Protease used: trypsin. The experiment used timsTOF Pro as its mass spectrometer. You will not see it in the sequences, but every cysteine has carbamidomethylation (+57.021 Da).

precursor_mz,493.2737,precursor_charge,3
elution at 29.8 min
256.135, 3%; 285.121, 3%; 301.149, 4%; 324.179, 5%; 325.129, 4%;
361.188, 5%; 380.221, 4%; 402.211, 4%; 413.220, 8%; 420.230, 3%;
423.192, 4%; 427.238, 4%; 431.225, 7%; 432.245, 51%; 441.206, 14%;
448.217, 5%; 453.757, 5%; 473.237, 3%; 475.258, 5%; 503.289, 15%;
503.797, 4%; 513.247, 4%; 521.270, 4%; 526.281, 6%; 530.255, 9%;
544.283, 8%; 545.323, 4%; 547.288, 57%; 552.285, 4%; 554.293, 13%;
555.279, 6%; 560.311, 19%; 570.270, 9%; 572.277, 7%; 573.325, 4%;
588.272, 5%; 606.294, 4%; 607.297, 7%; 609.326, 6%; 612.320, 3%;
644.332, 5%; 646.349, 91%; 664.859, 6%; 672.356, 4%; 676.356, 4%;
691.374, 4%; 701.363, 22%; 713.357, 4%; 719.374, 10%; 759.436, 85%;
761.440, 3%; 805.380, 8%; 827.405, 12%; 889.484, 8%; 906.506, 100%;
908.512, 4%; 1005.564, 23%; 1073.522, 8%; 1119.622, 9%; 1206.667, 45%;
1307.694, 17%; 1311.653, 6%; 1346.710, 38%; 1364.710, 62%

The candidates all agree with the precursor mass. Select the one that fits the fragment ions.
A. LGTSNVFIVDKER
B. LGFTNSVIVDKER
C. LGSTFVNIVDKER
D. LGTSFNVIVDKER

Candidate A, LGTSNVFIVDKER. A count of matched b and y ions gives 15 for A, 7 for B, 9 for C and 10 for D.

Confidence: 99%
Fragment assignments:
547.288 y4
646.349 y5
759.436 y6
380.221 y6++
906.506 y7
453.757 y7++
1005.564 y8
503.289 y8++
1119.622 y9
560.311 y9++
1206.667 y10
1307.694 y11
1364.710 y12
473.237 b5
719.374 b7
530.255 y4-NH3
889.484 y7-NH3
1346.710 y12-H2O
554.293 b6-H2O
555.279 b6-NH3
701.363 b7-H2O
691.374 a7
301.149 internal SNV
361.188 internal NVF
448.217 internal SNVF
475.258 internal FIVD